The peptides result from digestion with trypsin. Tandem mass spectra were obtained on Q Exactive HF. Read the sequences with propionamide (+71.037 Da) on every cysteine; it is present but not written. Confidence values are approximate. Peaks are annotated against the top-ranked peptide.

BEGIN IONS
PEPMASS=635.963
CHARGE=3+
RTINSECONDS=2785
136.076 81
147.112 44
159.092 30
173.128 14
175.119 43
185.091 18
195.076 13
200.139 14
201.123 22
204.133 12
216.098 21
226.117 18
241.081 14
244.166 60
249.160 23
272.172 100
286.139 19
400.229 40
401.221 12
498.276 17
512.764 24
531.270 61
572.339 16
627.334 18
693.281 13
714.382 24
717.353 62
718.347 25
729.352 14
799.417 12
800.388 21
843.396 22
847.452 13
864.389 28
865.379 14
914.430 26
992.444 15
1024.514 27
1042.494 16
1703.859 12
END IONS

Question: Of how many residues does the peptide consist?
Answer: 17 residues.

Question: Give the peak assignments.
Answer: 272.172 y2 | 717.353 y5 | 531.270 y4 | 175.119 y1 | 400.229 y3 | 159.092 imm(W) | 864.389 y6 | 914.430 b10 | 843.396 b9 | 800.388 y6-CH4SO | 185.091 int PS | 226.117 int QP | 1042.494 b11 | 992.444 y7 | 729.352 b7 | 200.139 b2

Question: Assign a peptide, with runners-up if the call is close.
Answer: KAPSVMN[+0.9840]GGAQM[+15.9949]WMQPR, probable, 90%

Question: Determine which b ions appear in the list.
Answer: b2, b7, b9, b10 and b11.

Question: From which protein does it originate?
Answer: Na(+)/H(+) exchange regulatory cofactor NHE-RF3 (PDZK1, Q3T0X8), residues 117 to 133.